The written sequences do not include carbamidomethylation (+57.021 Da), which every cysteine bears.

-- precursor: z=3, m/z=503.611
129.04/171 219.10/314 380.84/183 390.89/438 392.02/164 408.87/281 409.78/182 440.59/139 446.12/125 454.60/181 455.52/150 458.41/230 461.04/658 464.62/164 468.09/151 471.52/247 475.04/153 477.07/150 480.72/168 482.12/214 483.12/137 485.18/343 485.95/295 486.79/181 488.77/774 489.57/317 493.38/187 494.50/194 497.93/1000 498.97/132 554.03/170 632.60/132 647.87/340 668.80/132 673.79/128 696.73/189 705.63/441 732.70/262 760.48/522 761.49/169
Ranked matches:
  VDTNTGHGAGKPVKK (confident)
Calculated mass: 1507.8107 Da | Share of listed intensity explained: 26% | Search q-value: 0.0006 | Protein: Prolyl endopeptidase (TGME49_286120, S8F5F2) | Observed mass: 1507.811 Da | Order not fixed by the main ion series: T3-G6, H7-K11, P12-K15
Fragment ions:
129.04/171 [unassigned] 219.10/314 [unassigned] 380.84/183 [unassigned] 390.89/438 [unassigned] 392.02/164 [unassigned] 408.87/281 [unassigned] 409.78/182 [unassigned] 440.59/139 [unassigned] 446.12/125 [unassigned] 454.60/181 [unassigned] 455.52/150 [unassigned] 458.41/230 [unassigned] 461.04/658 [y9(2+)] 464.62/164 [unassigned] 468.09/151 [unassigned] 471.52/247 [y4] 475.04/153 [unassigned] 477.07/150 [unassigned] 480.72/168 [unassigned] 482.12/214 [unassigned] 483.12/137 [unassigned] 485.18/343 [unassigned] 485.95/295 [unassigned] 486.79/181 [unassigned] 488.77/774 [unassigned] 489.57/317 [unassigned] 493.38/187 [unassigned] 494.50/194 [unassigned] 497.93/1000 [precursor-18(3+)] 498.97/132 [unassigned] 554.03/170 [unassigned] 632.60/132 [unassigned] 647.87/340 [y13(2+)] 668.80/132 [unassigned] 673.79/128 [unassigned] 696.73/189 [unassigned] 705.63/441 [y14(2+)] 732.70/262 [unassigned] 760.48/522 [unassigned] 761.49/169 [unassigned]

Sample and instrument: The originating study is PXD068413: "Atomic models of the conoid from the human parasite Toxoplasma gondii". Organism of origin: Toxoplasma gondii. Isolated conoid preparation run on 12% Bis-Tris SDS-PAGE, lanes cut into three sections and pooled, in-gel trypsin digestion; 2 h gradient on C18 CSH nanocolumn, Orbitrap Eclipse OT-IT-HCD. The digestion used trypsin. Instrument = Orbitrap Eclipse. Fragments were measured at unit resolution, so match them within 0.5 m/z.